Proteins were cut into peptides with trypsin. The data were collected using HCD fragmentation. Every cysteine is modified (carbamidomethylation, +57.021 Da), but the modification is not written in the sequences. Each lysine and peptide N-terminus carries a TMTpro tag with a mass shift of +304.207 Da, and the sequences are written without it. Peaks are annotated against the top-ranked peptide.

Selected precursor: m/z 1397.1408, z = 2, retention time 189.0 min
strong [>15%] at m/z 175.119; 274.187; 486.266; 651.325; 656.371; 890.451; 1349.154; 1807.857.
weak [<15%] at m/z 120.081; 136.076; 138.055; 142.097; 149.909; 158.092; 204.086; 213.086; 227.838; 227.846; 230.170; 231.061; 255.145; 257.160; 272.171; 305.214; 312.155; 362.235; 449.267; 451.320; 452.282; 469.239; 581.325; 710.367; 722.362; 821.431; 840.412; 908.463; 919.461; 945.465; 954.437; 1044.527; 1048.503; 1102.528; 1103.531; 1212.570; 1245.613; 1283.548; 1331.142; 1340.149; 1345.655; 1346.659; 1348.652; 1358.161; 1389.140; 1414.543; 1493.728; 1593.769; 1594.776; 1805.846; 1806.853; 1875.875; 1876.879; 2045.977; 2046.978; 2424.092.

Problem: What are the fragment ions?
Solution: 274.187 [y(2)], 651.325 [b(4)], 175.119 [y(1)], 656.371 [y(6)], 890.451 [b(7)-98], 486.266 [y(4)], 722.362 [b(5)], 120.081 [immonium F], 821.431 [b(6)], 213.086 [PD internal], 1594.776 [y(15) M+1], 305.214 [cleaved tag], 469.239 [y(4)-17], 1103.531 [b(9)-98 M+1], 158.092 [y(1)-17], 1102.528 [b(9)-98], 362.235 [b(1)], 1593.769 [y(15)], 257.160 [y(2)-17], 945.465 [y(9)], 1044.527 [y(10)], 1346.659 [y(13) M+1], 449.267 [b(2)], 1805.846 [y(17)], 1283.548 [b(10)-18], 1345.655 [y(13)], 312.155 [VPD internal], 840.412 [y(8)-18]

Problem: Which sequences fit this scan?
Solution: GSSDAVS[Phospho]PDTFTAEVSSDAVPDVR
Assignment confidence: 99%

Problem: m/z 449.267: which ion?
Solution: m/z 449.267 is assigned as b(2), that is, the first 2 residues (GS), charge 1+.

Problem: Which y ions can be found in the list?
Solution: y1, y2, y4, y6, y9, y10, y13, y15 and y17.

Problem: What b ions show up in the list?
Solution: b1, b2, b4, b5 and b6.

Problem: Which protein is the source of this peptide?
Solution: Cell division cycle-associated protein 2 (CDCA2, Q69YH5), residues 285 to 308.